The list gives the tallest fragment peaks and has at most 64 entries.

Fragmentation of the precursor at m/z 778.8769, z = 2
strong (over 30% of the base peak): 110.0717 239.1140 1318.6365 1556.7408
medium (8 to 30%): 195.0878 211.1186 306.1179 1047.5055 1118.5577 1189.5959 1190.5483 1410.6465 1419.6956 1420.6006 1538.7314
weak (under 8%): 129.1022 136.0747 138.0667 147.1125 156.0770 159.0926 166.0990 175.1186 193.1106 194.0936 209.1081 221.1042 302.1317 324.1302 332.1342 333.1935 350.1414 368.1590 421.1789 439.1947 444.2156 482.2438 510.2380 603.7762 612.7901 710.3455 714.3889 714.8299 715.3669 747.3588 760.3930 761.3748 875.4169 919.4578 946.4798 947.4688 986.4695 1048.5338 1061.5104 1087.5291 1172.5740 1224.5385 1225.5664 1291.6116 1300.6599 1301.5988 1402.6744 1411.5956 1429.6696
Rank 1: HTEAATAQREEWK (0.99)
Monoisotopic mass: 1555.7379 Da
Precursor error: +0.9 ppm
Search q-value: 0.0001
From protein: Heterogeneous nuclear ribonucleoprotein D0 (Hnrnpd, Q9JJ54)
Species: Rattus norvegicus
Order taken from the database: A7-E11
Explained peaks: 110.0717 is imm(H); 129.1022 is y1-18; 147.1125 is y1; 159.0926 is imm(W); 211.1186 is a2; 221.1042 is b2-18; 239.1140 is b2; 333.1935 is y2; 350.1414 is b3-18; 368.1590 is b3; 421.1789 is b4-18; 439.1947 is b4; 444.2156 is y3-18; 510.2380 is b5; 603.7762 is b11-18^2; 612.7901 is b11^2; 710.3455 is y12^2; 946.4798 is y7; 1047.5055 is y8; 1118.5577 is y9; 1172.5740 is y10-17; 1189.5959 is y10; 1224.5385 is b11; 1301.5988 is y11-17; 1318.6365 is y11; 1402.6744 is y12-17; 1410.6465 is b12; 1419.6956 is y12; 1556.7408 is precursor

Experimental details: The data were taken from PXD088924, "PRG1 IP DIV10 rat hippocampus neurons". Sample species: Rattus norvegicus. Sample details: material: primary hippocampal neurons, immunoprecipitate; time: 10 days in vitro. The digest was prepared with trypsin. The mass spectrometer used for acquisition was Q Exactive HF-X. Charge deconvolution was applied to those fragments whose charge was readable.